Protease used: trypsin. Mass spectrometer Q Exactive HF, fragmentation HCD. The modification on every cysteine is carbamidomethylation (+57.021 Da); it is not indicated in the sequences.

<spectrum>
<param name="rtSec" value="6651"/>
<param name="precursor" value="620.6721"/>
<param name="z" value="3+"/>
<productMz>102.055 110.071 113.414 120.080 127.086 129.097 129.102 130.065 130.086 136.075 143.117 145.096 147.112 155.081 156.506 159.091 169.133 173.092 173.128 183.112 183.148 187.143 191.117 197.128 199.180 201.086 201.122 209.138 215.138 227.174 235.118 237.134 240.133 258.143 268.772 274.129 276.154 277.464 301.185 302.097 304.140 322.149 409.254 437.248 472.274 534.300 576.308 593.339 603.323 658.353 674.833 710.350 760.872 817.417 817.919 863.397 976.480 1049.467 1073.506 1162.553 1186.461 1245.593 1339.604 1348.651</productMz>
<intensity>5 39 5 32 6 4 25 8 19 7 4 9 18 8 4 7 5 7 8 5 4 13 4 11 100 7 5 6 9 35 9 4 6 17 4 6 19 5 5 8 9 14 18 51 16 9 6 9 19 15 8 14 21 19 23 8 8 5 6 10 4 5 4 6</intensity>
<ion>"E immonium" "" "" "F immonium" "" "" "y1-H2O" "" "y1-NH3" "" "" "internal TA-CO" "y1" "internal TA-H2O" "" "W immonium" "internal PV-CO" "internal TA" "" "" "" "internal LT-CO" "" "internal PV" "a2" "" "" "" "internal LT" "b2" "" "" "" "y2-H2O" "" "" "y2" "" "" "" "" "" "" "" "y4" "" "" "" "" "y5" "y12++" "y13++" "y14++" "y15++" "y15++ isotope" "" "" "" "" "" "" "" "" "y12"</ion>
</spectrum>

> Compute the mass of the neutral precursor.
Neutral mass: 1858.994 Da; formula: (m/z − 1.00728) × 3.

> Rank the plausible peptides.
IILTASGGAFRDWPVEK
Est. probability: 99%